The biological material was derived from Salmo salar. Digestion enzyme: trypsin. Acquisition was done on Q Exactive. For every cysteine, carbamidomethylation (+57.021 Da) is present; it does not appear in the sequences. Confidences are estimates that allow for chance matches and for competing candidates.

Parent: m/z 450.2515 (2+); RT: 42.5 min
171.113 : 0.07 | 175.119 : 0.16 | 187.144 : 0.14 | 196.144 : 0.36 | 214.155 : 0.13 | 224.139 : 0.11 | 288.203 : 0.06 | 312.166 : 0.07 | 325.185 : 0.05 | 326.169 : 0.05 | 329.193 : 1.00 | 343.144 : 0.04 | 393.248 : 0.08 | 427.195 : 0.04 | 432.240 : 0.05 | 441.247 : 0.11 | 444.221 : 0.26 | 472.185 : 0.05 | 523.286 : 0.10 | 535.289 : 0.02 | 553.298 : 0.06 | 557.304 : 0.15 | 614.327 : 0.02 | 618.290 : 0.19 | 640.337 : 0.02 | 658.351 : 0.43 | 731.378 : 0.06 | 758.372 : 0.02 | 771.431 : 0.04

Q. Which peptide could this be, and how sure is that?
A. {"QLTLDGPR": "99%"}

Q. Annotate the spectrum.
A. 175.119 is y1 | 214.155 is a2 | 224.139 is b2-H2O | 312.166 is y3-NH3 | 325.185 is b3-H2O | 326.169 is b3-NH3 | 329.193 is y3 | 427.195 is y4-NH3 | 441.247 is prec-H2O++ | 444.221 is y4 | 553.298 is b5-H2O | 557.304 is y5 | 640.337 is y6-H2O | 658.351 is y6 | 771.431 is y7

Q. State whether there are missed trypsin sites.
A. It has none.